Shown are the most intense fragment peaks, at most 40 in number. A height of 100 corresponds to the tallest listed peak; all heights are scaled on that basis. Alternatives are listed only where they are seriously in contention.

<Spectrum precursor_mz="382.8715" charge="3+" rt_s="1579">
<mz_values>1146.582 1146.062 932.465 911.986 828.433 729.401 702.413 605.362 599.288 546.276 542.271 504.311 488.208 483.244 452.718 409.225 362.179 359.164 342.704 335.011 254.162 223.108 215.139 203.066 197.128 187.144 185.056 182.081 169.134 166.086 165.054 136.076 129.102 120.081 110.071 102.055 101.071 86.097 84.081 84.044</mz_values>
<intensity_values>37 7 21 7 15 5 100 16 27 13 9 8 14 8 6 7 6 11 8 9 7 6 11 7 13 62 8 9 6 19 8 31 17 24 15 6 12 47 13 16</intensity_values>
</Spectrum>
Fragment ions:
  504.311 y4
  605.362 y5
  702.413 y6
  409.225 y7++
  932.465 y8
  215.139 b2
  129.102 y1-H2O
  342.704 y6-H2O++
  197.128 b2-H2O
  187.144 a2
  84.044 imm(Q-NH3)
  84.081 imm(K-NH3)
  86.097 imm(L/I)
  101.071 imm(Q)
Candidates:
1) TIDDPTKQTK: almost certain, 99%
Modified residues: none; Chemical formula: C48H83N13O19; Theoretical neutral mass: 1145.5928 Da; Precursor error: -0.1 ppm; Matched intensity: 52%; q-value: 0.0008; Source protein: Sorting nexin-18 (SNX18, Q96RF0); Protein positions: 279-288; Species: Homo sapiens; Observed mass: 1145.593 Da

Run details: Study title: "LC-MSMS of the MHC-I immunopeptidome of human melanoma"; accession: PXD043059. Sampled organism(s): Homo sapiens. Sample details: extract: MHC class I immunoprecipitated peptides. The workflow contained no protease digestion step. Which instrument? orbitrap.